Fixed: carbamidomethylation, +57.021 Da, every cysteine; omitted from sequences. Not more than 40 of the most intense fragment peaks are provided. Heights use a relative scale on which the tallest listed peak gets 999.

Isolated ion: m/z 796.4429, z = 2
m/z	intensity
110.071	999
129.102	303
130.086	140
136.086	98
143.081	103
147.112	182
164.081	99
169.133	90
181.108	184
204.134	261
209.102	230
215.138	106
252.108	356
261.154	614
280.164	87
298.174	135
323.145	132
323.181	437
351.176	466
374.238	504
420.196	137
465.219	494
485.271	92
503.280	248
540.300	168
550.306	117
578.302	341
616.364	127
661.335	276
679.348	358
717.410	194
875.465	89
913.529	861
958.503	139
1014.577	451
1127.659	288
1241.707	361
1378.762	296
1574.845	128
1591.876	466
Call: AAAHNLTPVTLELGGK
Certainty: confident
Precursor error: -1.1 ppm | Share of listed intensity explained: 95% | Bond coverage: 13 of 15 | Residues the ladder does not order: P8-V9
Peak annotations:
110.071	999	imm(H)
129.102	303	y1-H2O
130.086	140	y1-NH3
136.086	98	?
143.081	103	b2
147.112	182	y1
164.081	99	?
169.133	90	?
181.108	184	internal AH-CO
204.134	261	y2
209.102	230	internal AH
215.138	106	internal LT
252.108	356	internal HN
261.154	614	y3
280.164	87	internal TPV-H2O
298.174	135	internal TPV
323.145	132	internal AHN
323.181	437	a4
351.176	466	b4
374.238	504	y4
420.196	137	?
465.219	494	b5
485.271	92	y5-H2O
503.280	248	y5
540.300	168	internal PVTLE
550.306	117	a6
578.302	341	b6
616.364	127	y6
661.335	276	b7-H2O
679.348	358	b7
717.410	194	y7
875.465	89	b9
913.529	861	y9
958.503	139	b10-H2O
1014.577	451	y10
1127.659	288	y11
1241.707	361	y12
1378.762	296	y13
1574.845	128	?
1591.876	466	precursor

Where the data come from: Digestion protease: trypsin. Instrument used: Q Exactive. Where isotope peaks gave a fragment's charge, it was converted to its singly charged m/z.